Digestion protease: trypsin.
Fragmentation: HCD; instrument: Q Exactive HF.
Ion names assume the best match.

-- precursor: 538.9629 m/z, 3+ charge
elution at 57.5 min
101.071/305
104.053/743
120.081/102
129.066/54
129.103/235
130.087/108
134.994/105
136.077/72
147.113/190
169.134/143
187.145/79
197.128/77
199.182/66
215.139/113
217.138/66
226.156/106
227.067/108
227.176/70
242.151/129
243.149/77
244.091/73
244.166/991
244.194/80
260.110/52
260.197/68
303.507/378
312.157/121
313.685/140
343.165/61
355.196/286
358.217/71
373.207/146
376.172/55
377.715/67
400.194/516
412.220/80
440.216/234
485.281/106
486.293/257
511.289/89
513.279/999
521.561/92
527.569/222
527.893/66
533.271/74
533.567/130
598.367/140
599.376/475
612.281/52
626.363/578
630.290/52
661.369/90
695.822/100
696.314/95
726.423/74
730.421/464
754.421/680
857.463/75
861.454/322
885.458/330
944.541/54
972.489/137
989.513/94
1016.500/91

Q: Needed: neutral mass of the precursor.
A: 1613.867 Da, from (m/z − 1.00728) × 3.

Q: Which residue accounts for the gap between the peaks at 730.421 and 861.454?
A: A gap of 131.033 fits methionine (M), residue mass 131.040.

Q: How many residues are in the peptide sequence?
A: Number of residues: 13.

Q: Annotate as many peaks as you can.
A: {"147.113": "y1+", "244.166": "y2+", "373.207": "y3+", "486.293": "y4+", "599.376": "y5+", "730.421": "y6+", "861.454": "y7+", "989.513": "y8+", "136.077": "b2++", "400.194": "b3+", "513.279": "b4+", "626.363": "b5+", "313.685": "b5++", "754.421": "b6+", "377.715": "b6++", "885.458": "b7+", "1016.500": "b8+", "129.103": "y1-H2O+", "130.087": "y1-NH3+", "226.156": "y2-H2O+", "355.196": "y3-H2O+", "972.489": "y8-NH3+", "485.281": "a4+", "598.367": "a5+", "726.423": "a6+", "857.463": "a7+", "199.182": "internal IL-CO", "227.176": "internal IL", "242.151": "internal LQ", "244.091": "internal NE", "358.217": "internal MLL", "376.172": "internal MML", "101.071": "immonium Q", "104.053": "immonium M"}

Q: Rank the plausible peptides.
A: RNEILQMMLLEPK
ID confidence: 0.99

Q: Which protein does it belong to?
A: Fe-S cluster assembly ATP-binding protein (DFP98_102299, A0A3D9KPG5, Cohnella phaseoli), residues 154 to 166; number of other genes with the same peptide: 1.

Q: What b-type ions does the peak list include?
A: b2, b3, b4, b5, b6, b7 and b8.

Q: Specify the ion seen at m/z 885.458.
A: m/z 885.458 is identified as b7+, representing the first 7 residues (RNEILQM), charge 1+.